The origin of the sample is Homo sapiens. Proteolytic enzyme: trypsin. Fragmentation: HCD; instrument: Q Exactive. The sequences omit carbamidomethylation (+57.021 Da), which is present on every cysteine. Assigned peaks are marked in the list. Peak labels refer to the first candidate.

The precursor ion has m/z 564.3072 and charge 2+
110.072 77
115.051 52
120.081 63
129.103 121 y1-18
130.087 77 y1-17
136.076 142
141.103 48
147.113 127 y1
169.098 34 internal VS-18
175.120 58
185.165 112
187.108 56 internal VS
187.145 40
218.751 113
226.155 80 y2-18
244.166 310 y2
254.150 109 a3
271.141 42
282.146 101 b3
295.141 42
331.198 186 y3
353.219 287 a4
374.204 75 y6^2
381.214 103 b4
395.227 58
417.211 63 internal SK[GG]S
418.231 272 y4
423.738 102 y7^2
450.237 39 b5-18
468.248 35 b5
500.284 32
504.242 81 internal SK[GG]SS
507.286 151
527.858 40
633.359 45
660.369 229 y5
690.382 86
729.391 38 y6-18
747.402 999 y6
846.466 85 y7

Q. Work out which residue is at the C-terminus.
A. The residue is lysine (K).

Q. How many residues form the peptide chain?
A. 10 residues.

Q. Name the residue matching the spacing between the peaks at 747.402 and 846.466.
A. The step is 99.064; valine (V) has residue mass 99.068 and matches it.

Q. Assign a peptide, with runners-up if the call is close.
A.
1) [Gln->pyro-Glu]-QGLVSK[GG]SSPK - near certain, 99%